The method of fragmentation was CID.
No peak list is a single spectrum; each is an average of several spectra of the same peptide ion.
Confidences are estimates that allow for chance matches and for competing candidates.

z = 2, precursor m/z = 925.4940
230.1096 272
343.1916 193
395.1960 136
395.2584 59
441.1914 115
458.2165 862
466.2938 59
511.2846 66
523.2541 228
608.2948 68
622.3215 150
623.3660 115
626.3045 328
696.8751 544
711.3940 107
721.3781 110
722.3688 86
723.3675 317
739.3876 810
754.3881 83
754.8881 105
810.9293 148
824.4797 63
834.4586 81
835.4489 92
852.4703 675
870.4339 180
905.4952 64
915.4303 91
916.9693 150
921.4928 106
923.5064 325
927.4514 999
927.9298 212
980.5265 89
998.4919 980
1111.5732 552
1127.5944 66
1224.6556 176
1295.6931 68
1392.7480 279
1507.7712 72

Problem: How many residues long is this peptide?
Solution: 17 residues long.

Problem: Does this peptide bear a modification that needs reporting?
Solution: Nope.

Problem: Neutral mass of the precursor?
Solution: Applying (m/z − 1.00728) × 2 yields 1848.973 Da.

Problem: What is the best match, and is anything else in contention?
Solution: TQLDPALIAGFTVQYGR, 0.99

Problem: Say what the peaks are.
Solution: 395.1960: y3 | 523.2541: y4 | 622.3215: y5 | 723.3675: y6 | 870.4339: y7 | 927.4514: y8 | 998.4919: y9 | 1111.5732: y10 | 1224.6556: y11 | 1295.6931: y12 | 1392.7480: y13 | 696.8751: y13++ | 1507.7712: y14 | 754.3881: y14++ | 810.9293: y15++ | 230.1096: b2 | 343.1916: b3 | 458.2165: b4 | 626.3045: b6 | 739.3876: b7 | 852.4703: b8 | 923.5064: b9 | 980.5265: b10 | 1127.5944: b11 | 441.1914: b4-NH3 | 608.2948: b6-H2O | 721.3781: b7-H2O | 834.4586: b8-H2O | 835.4489: b8-NH3 | 905.4952: b9-H2O | 711.3940: a7 | 824.4797: a8 | 916.9693: parent-NH3++ | 395.2584: PALI internal | 466.2938: PALIA internal | 754.8881: y14++ isotope

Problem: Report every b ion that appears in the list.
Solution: b2, b3, b4, b6, b7, b8, b9, b10 and b11.

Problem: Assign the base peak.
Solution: m/z 927.4514 is y8: the last 8 residues (GFTVQYGR), charge 1+.

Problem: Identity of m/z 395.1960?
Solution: Ion: y3. m/z: 395.1960. Corresponds to the last 3 residues (YGR), charge 1+.

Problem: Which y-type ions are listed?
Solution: y3, y4, y5, y6, y7, y8, y9, y10, y11, y12, y13, y14 and y15.